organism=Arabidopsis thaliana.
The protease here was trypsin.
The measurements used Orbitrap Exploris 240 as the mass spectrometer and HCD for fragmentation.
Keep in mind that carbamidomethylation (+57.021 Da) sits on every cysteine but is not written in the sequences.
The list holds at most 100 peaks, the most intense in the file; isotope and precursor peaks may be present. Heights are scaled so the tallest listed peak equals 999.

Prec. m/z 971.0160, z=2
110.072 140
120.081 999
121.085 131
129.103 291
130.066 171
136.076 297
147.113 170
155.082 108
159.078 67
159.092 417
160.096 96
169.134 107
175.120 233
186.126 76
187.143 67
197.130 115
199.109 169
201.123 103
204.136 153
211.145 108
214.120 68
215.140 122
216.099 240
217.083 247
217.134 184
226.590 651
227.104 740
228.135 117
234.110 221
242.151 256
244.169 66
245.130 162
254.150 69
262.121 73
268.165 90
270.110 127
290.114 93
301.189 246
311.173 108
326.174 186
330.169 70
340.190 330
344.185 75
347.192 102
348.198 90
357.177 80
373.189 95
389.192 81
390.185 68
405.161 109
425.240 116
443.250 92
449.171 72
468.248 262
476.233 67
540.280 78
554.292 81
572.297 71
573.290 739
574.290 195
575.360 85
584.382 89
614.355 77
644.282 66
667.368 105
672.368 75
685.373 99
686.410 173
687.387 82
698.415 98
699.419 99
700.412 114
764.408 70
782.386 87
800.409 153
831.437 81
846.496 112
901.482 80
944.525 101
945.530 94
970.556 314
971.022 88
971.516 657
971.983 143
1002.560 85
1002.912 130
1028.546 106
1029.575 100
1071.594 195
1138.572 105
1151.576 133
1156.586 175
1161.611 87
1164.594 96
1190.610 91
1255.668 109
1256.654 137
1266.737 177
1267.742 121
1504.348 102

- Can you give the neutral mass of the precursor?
  (m/z − 1.00728) × 2 = 1940.017 Da.

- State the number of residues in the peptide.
  It contains 17 residues.

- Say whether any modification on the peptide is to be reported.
  None.

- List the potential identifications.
  ETLVEIDINELVPEIQS (confidence 0.99)

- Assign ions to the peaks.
  y_2-H2O (216.099) | y_2-NH3 (217.083) | y_2 (234.110) | b_3-H2O (326.174) | y_3-NH3 (330.169) | int. PEI (340.190) | b_3 (344.185) | y_3 (347.192) | int. INE (357.177) | b_4-H2O (425.240) | b_4 (443.250) | int. PEIQ (468.248) | y_4 (476.233) | b_5-H2O (554.292) | b_5 (572.297) | y_5 (573.290) | y_5 13C (574.290) | b_6-H2O (667.368) | y_6 (672.368) | b_6 (685.373) | b_7-H2O (782.386) | b_7 (800.409) | y_9 (1028.546) | b_10-H2O (1138.572) | b_10 (1156.586) | y_11 (1256.654)

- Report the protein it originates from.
  (thale cress) hypothetical protein (At3g09210, A0A654F6U1), residues 317 to 333; number of other genes with the same peptide: 3.

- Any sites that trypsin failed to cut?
  Missed cleavages: none.

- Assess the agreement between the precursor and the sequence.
  Calculated m/z 971.0068 implies an error of +9.5 ppm.